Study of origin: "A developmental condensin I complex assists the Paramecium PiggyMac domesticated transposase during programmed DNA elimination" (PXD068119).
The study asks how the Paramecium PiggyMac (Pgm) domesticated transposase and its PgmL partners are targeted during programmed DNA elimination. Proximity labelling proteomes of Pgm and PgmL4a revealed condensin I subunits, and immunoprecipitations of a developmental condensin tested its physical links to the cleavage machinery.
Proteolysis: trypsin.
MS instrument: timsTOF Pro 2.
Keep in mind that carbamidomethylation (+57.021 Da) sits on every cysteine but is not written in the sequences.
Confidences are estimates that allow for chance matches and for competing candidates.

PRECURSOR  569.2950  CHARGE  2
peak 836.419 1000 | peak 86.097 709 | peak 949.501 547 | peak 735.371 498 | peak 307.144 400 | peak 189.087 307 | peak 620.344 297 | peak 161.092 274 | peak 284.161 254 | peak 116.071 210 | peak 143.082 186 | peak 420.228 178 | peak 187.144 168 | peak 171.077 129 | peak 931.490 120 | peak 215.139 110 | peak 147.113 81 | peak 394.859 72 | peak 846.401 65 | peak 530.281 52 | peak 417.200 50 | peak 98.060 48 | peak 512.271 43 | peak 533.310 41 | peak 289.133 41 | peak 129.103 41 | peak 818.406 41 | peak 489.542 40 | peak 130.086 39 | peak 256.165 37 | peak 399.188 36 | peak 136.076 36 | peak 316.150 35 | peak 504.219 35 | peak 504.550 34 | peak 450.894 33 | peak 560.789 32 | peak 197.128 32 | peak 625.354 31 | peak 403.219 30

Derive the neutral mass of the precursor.
The expression (m/z − 1.00728) × 2 evaluates to 1136.575 Da.

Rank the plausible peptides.
STLTDSLLCK
Probability correct: 0.99

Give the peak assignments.
86.097 = Imm-L/I; 129.103 = y1-H2O; 130.086 = y1-NH3; 147.113 = y1; 161.092 = a2; 171.077 = b2-H2O; 187.144 = internal TL-CO; 189.087 = b2; 197.128 = internal TL-H2O; 215.139 = internal TL; 284.161 = b3-H2O; 289.133 = y2-H2O; 307.144 = y2; 316.150 = internal DSL; 403.219 = b4; 417.200 = internal LTDS; 420.228 = y3; 533.310 = y4; 620.344 = y5; 735.371 = y6; 818.406 = y7-H2O; 836.419 = y7; 931.490 = y8-H2O; 949.501 = y8

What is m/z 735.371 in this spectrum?
At m/z 735.371 the ion is y6, which denotes the last 6 residues (DSLLCK), charge 1+.

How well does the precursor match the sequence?
Theory gives m/z 569.2946; the error is then +0.6 ppm.

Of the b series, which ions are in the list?
b2 and b4.